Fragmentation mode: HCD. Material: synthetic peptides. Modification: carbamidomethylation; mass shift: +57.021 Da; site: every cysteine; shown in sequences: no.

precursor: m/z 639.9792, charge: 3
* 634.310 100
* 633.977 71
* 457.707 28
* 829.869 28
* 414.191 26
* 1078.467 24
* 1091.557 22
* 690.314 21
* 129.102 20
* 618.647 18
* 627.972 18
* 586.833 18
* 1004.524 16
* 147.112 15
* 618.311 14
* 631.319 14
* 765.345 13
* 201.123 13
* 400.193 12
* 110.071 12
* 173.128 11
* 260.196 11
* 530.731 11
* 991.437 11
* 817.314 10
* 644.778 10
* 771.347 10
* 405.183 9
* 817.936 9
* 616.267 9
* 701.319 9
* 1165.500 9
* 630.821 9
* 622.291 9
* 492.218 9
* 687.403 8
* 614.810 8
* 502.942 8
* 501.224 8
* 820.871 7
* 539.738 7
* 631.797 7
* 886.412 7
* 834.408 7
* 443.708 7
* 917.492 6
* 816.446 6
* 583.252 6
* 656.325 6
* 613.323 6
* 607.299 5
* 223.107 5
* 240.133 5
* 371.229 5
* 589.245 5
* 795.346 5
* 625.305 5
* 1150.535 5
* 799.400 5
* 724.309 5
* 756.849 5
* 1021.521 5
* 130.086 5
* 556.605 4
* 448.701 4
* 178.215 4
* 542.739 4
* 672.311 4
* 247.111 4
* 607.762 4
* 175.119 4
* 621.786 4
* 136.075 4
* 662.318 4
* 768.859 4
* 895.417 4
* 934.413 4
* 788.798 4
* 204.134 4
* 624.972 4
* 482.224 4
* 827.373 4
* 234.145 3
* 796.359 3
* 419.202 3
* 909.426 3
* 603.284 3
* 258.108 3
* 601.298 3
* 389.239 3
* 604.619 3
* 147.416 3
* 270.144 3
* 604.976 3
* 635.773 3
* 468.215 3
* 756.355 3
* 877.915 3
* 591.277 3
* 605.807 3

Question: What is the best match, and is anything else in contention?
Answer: RNASSSSHSSTEGLQELK (99%)

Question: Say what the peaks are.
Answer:
634.31	precursor-H2O 3+ iso1
633.98	precursor-H2O 3+
457.71	b9 2+
829.87	b16 2+
414.19	b8 2+
1091.56	y10
690.31	b7
129.10	y1-H2O
1004.52	y9
147.11	y1
765.35	b15 2+
110.07	H immonium
260.20	y2
644.78	b13 2+
405.18	b8-H2O 2+
616.27	b12 2+
701.32	b14 2+
492.22	b10-H2O 2+
687.40	y6
614.81	y11 2+
501.22	b10 2+
820.87	b16-H2O 2+
886.41	b17 2+
917.49	y8
816.45	y7
371.23	y3-H2O
130.09	y1-NH3
448.70	b9-H2O 2+
542.74	b11-H2O 2+
672.31	b7-H2O
662.32	a7
827.37	b8
603.28	b6
258.11	QE internal
389.24	y3
635.77	b13-H2O 2+
605.81	y11-H2O 2+

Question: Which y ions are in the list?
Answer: y1, y2, y3, y6, y7, y8, y9, y10 and y11.

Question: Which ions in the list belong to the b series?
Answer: b6, b7, b8, b9, b10, b12, b13, b14, b15, b16 and b17.

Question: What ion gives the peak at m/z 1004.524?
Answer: The annotation at m/z 1004.524 is y9, which stands for the last 9 residues (STEGLQELK), charge 1+.

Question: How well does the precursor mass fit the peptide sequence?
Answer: The calculated m/z comes out at 639.9802, for an error of -1.6 ppm.